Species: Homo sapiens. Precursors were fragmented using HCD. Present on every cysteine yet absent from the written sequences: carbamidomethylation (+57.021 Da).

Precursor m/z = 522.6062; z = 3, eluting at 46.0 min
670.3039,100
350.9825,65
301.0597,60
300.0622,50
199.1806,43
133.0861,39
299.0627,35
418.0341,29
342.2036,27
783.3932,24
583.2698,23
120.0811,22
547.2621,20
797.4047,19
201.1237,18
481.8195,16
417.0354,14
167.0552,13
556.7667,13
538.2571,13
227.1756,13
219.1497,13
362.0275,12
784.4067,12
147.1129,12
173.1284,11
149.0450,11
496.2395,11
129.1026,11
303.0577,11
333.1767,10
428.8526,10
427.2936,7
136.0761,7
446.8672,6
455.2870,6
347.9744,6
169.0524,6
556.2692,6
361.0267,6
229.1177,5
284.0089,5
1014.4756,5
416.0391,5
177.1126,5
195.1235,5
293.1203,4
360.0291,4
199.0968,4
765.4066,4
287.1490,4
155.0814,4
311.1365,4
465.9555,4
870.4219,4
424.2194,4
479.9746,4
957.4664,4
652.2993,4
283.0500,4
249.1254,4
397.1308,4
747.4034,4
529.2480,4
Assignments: 147.1129 y1, 333.1767 y3, 496.2395 y4, 583.2698 y5, 670.3039 y6, 783.3932 y7, 870.4219 y8, 1014.4756 y10, 556.2692 y11 2+, 227.1756 b2, 342.2036 b3, 455.2870 b4, 129.1026 y1-H2O, 652.2993 y6-H2O, 547.2621 y11-H2O 2+, 765.4066 b8-H2O, 199.1806 a2, 427.2936 a4, 136.0761 immonium Y
Matches:
1) LIDLPGSSLSSYGEK - almost certain
Modifications: none; Share of listed intensity explained: 36%; Backbone bonds with an ion: 11 of 14; Source protein: Kelch repeat and BTB domain-containing protein 3 (KBTBD3, Q8NAB2); Residues: 329-343; Order not fixed by the main ion series: G6-S7, G13-E14